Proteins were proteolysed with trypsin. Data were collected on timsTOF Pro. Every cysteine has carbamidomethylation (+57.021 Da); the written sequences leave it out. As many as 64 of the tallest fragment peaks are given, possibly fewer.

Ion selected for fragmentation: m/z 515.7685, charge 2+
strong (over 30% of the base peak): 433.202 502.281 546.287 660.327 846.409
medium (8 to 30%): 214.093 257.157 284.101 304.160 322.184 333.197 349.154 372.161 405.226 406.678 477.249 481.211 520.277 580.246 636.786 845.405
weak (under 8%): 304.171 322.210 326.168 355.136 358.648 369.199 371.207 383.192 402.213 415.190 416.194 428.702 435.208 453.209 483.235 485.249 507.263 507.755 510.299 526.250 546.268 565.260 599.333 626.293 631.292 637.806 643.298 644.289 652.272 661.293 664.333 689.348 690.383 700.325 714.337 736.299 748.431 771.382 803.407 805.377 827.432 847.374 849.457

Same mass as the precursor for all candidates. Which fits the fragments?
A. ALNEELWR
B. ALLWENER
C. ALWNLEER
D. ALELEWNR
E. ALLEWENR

Final answer: C, ALWNLEER.

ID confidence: confident
Fragment matches:
304.160 → y2
433.202 → y3
546.287 → y4
660.327 → y5
846.409 → y6
371.207 → b3
485.249 → b4
415.190 → y3-H2O
643.298 → y5-NH3